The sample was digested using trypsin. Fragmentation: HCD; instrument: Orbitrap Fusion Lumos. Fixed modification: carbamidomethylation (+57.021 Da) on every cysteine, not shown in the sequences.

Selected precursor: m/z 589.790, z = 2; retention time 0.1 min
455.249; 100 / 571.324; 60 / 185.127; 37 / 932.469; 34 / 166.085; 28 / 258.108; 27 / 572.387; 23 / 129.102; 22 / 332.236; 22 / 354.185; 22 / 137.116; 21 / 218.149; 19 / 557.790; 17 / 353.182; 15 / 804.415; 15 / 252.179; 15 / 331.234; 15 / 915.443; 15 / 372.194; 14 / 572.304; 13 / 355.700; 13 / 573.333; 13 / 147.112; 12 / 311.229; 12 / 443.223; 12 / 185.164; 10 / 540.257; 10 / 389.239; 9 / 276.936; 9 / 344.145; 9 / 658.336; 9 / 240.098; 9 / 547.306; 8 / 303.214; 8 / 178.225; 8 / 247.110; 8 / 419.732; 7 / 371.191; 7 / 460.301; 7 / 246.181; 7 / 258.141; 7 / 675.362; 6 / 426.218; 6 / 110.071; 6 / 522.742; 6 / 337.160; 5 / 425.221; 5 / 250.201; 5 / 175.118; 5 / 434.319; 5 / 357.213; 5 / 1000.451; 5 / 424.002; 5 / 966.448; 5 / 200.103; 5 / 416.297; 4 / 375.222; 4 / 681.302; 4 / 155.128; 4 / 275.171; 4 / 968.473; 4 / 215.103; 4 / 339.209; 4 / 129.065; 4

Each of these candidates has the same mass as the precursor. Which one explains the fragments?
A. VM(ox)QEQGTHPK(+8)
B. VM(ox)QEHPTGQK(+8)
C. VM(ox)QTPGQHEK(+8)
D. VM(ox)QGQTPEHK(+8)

Candidate A, VM(ox)QEQGTHPK(+8). The counts of b and y ions that match are 9 for A, 6 for B, 5 for C and 5 for D.

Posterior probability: 99%
Peaks accounted for: 932.47: y8 | 137.12: y1-H2O | 557.79: prec-CH4SO++ | 804.42: y7 | 252.18: y2 | 915.44: y8-NH3 | 540.26: y9++ | 389.24: y3 | 658.34: y6-NH3 | 547.31: y5 | 247.11: b2 | 675.36: y6 | 110.07: imm H | 155.13: y1